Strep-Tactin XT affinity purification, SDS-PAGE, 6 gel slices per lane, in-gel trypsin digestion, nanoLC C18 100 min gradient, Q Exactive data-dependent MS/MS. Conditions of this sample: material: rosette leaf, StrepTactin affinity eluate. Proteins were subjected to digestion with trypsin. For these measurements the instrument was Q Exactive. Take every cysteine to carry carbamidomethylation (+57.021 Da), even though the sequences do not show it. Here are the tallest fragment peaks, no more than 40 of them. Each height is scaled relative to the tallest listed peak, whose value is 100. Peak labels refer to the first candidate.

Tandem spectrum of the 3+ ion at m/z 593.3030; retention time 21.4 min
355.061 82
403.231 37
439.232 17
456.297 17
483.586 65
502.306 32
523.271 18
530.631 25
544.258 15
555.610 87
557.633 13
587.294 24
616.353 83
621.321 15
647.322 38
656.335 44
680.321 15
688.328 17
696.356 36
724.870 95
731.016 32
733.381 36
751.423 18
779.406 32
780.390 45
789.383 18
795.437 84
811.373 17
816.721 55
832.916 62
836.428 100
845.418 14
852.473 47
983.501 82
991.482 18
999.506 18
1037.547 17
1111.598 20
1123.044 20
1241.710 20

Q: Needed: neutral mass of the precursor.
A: Applying (m/z − 1.00728) × 3 yields 1776.887 Da.

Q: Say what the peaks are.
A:
- 403.231: y3 +VER
- 502.306: y4 +V
- 616.353: y5 +N
- 779.406: y6 +Y
- 836.428: y7 +G
- 983.501: y8 +F
- 1111.598: y9 +K
- 656.335: y11 2+ +AE
- 724.870: y12 2+ +H
- 483.586: y12 3+
- 789.383: y13 2+ +E
- 832.916: y14 2+ +S
- 555.610: y14 3+
- 999.506: b9
- 688.328: b12 2+ +YNV
- 647.322: y11-H2O 2+
- 780.390: y13-H2O 2+
- 587.294: prec-H2O 3+

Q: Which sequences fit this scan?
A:
1. ISEHAEKFGYNVVER - 99%